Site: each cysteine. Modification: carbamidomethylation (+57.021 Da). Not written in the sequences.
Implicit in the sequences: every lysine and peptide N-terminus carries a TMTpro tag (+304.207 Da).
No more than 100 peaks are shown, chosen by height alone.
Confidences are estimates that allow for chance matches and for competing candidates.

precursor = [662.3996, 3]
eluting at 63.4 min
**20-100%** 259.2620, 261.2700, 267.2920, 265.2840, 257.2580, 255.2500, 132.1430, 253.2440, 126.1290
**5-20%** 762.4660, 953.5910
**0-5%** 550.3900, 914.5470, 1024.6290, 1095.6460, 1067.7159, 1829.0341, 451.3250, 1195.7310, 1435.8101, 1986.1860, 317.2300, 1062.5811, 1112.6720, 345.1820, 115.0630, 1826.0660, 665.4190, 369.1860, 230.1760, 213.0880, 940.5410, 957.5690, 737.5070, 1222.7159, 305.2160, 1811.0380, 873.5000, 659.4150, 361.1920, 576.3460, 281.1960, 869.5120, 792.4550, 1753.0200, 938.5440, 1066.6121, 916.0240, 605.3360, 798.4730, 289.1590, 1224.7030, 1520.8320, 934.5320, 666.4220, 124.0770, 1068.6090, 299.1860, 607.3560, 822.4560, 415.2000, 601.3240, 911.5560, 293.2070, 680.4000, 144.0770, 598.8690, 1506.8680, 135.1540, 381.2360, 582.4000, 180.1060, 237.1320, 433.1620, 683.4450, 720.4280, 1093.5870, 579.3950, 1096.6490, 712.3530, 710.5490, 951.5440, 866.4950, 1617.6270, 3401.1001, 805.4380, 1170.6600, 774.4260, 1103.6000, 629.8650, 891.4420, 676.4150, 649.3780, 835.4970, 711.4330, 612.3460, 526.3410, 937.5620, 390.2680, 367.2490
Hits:
1) KTDAAQPDVK: good, 90%
Molecular formula: C69[13C]21H152N16[15N]6O26
Monoisotopic mass: 1984.1775 Da
Mass error: -0.3 ppm
Intensity explained: 20%
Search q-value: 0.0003
Neutral mass: 1984.177 Da
Fragment ions: 451.3250 [y1], 550.3900 [y2], 665.4190 [y3], 762.4660 [y4], 737.5070 [b1], 953.5910 [b3], 1024.6290 [b4], 1095.6460 [b5], 1435.8101 [b8], 873.5000 [y5-17], 305.2160 [whole tag], 126.1290 [reporter], 132.1430 [reporter], 135.1540 [reporter], 666.4220 [y3 M+1], 1096.6490 [b5 M+1]

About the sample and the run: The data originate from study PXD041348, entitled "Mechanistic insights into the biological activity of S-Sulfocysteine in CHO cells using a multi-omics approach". Sample organism: Cricetulus griseus. The sample: run type: fraction series; strain: CHO-K1 GS; material: cells; extract: tryptic peptides, high pH reversed-phase fraction; fraction: fraction 3. Digestion protease: trypsin. Note that the instrument was timsTOF Pro.